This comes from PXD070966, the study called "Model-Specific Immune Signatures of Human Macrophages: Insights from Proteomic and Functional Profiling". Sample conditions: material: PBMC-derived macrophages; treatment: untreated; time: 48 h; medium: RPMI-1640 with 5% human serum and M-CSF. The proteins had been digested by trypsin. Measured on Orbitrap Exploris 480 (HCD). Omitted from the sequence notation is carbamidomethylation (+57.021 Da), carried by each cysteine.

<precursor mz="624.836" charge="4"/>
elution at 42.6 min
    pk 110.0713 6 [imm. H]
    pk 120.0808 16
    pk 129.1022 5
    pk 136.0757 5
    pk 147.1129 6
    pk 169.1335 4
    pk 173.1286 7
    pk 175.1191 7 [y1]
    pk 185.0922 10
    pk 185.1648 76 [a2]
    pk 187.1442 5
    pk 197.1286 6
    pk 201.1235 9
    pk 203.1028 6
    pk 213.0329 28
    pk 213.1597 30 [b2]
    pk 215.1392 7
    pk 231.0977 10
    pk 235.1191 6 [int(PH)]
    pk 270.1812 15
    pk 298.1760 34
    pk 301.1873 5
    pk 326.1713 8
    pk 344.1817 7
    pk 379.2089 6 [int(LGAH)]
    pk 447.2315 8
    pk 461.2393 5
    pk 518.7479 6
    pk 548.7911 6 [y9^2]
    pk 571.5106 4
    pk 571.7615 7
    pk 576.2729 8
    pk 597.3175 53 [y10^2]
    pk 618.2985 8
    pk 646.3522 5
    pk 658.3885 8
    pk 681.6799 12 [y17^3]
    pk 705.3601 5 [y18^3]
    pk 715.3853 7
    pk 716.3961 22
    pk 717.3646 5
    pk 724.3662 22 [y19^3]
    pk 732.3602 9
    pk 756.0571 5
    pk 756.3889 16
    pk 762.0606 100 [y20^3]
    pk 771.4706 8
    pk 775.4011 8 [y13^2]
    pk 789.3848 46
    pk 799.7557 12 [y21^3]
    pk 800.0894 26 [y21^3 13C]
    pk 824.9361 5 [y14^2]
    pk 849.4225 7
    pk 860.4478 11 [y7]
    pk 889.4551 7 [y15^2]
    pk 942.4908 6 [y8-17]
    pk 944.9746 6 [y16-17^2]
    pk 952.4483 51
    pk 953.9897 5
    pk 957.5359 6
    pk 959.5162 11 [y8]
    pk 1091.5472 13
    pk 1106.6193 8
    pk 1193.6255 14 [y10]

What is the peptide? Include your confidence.
VILGAHQEVNLEPHVQEIEVSR 99%

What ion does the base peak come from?
What appears at m/z 762.0606 is y20^3, namely the last 20 residues (LGAHQEVNLEPHVQEIEVSR), charge 3+.